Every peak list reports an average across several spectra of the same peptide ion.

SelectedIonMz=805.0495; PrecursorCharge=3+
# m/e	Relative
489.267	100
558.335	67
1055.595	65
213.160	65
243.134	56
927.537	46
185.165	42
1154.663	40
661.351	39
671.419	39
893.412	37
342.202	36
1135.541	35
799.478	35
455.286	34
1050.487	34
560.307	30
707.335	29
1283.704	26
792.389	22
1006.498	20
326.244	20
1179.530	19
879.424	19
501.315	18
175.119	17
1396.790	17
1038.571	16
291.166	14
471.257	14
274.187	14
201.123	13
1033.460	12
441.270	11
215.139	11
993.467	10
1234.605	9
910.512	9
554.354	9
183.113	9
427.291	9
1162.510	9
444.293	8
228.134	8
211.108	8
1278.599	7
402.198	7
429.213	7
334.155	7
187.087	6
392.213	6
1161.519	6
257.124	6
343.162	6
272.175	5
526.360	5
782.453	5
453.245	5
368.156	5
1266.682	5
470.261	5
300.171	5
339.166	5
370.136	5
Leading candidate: KASDSAFWLEVEGNSMTAPTGSK
Confidence: 0.99
PTMs: none
Formula: C104H161N27O37S
Bonds covered: 15 of 22
Stretches of unproven order: K1-D4, S5-F7, G21-K23
What each peak is:
y3: 291.166
y4: 392.213
y5: 489.267
y6: 560.307
y7: 661.351
y8: 792.389
y9: 879.424
y10: 993.467
y11: 1050.487
y12: 1179.530
y13: 1278.599
b4: 402.198
b7: 707.335
b8: 893.412
b9: 1006.498
b10: 1135.541
b11: 1234.605
y5-H2O: 471.257
y11-NH3: 1033.460
y12-H2O: 1161.519
y12-NH3: 1162.510
b2-NH3: 183.113
internal LEV: 342.202
internal PTGS: 343.162
internal WLE: 429.213

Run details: Taxon: Escherichia coli. Fragmentation type: HCD.